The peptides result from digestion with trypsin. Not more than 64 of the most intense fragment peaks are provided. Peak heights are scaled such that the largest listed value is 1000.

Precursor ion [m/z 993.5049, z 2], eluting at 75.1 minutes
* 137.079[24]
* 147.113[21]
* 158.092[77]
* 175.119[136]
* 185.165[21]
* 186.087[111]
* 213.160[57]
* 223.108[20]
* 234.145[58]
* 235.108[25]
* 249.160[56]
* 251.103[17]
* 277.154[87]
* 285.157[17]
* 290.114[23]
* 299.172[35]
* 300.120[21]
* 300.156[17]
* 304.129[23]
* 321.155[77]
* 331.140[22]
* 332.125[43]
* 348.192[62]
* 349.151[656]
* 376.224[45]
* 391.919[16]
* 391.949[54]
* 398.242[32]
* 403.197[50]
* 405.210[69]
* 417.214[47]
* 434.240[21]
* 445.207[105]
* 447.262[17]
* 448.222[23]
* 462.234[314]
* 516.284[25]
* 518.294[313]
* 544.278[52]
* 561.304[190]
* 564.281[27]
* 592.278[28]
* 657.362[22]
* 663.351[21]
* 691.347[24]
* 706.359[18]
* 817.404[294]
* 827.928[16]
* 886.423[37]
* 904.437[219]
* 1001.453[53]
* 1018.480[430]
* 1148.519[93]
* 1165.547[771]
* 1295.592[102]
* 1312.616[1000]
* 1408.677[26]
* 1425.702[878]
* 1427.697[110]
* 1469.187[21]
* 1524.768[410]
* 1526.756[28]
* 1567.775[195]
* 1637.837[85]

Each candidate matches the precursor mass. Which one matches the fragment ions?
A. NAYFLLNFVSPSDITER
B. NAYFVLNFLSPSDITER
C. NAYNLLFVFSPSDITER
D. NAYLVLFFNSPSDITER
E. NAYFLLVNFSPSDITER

D. Count the b and y ions that match: 8 for A, 8 for B, 8 for C, 14 for D and 9 for E.

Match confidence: 99%
Assignments: a(2) at 158.092, y(1) at 175.119, int. LV-CO at 185.165, b(2) at 186.087, int. LV at 213.160, int. AY at 235.108, int. YL-CO at 249.160, int. YL at 277.154, int. PSD at 300.120, a(3) at 321.155, b(3)-H2O at 331.140, b(3)-NH3 at 332.125, int. AYL at 348.192, b(3) at 349.151, int. YLV at 376.224, y(3) at 405.210, a(4) at 434.240, b(4)-NH3 at 445.207, int. AYLV at 447.262, b(4) at 462.234, y(4) at 518.294, b(5)-NH3 at 544.278, b(5) at 561.304, b(6)-NH3 at 657.362, y(7) at 817.404, y(8)-H2O at 886.423, y(8) at 904.437, y(9)-NH3 at 1001.453, y(9) at 1018.480, y(10)-NH3 at 1148.519, y(10) at 1165.547, y(11)-NH3 at 1295.592, y(11) at 1312.616, y(12)-NH3 at 1408.677, y(12) at 1425.702, y(13) at 1524.768